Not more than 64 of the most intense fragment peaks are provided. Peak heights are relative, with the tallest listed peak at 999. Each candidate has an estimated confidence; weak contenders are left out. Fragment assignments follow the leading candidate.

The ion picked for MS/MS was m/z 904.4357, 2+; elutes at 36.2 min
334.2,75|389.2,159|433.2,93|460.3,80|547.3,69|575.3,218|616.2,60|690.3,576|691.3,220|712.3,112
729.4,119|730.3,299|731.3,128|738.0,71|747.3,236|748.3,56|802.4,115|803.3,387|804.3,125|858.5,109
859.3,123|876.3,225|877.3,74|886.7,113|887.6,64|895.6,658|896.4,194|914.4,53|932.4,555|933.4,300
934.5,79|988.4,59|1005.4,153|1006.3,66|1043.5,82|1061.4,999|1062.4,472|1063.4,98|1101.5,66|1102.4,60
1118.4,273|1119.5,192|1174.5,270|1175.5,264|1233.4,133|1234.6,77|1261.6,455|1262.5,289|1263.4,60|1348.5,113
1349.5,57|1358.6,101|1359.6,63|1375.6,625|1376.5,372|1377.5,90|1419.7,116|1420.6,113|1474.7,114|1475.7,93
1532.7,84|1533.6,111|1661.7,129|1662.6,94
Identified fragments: 1061.4 = y9 | 895.6 = precursor-H2O²⁺ | 1375.6 = y12 | 690.3 = y6 | 932.4 = y8 | 1062.4 = y9 iso1 | 1261.6 = y11 | 803.3 = y7 | 1376.5 = y12 iso1 | 933.4 = y8 iso1 | 730.3 = b7-NH3 | 1262.5 = y11 iso1 | 1118.4 = b10 | 1174.5 = y10 | 747.3 = b7 | 876.3 = b8 | 691.3 = y6 iso1 | 575.3 = y5 | 1119.5 = b10 iso1 | 389.2 = y3 | 1005.4 = b9 | 1233.4 = b11 | 1661.7 = b15 | 731.3 = b7-NH3 iso1 | 804.3 = y7 iso1 | 859.3 = b8-NH3 | 1419.7 = b13 | 802.4 = y14²⁺ | 1474.7 = y13 | 1348.5 = b12 | 1420.6 = b13 iso1 | 1358.6 = y12-NH3 | 1662.6 = b15 iso1 | 1475.7 = y13 iso1 | 433.2 = b4 | 1532.7 = b14 | 460.3 = y4 | 1234.6 = b11 iso1 | 334.2 = b3 | 877.3 = b8 iso1 | 738.0 = y13²⁺ | 547.3 = b5 | 1006.3 = b9 iso1 | 1101.5 = b10-NH3 | 1359.6 = y12-NH3 iso1 | 616.2 = b6-H2O | 988.4 = b9-NH3 | 1349.5 = b12 iso1 | 748.3 = b7 iso1 | 914.4 = y8-H2O
Top candidate: GFEVNSLEELDDALEK
Probability correct: 99%
Monoisotopic mass: 1806.8523 Da | Explained intensity: 87% | Cleavages seen: 14 of 15 | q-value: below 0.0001 | Residues the ladder does not order: G1-F2

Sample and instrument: Sample species: Eubacterium limosum. Experimental condition: strain: ATCC 8486; genome: CP019962.1; material: cells; treatment: gamma-butyrobetaine as growth substrate; dose: 50 mM; medium: defined anaerobic low salt medium. Protein cleavage by trypsin. MS used: Orbitrap Fusion. Fragment m/z values are accurate only to about 0.5.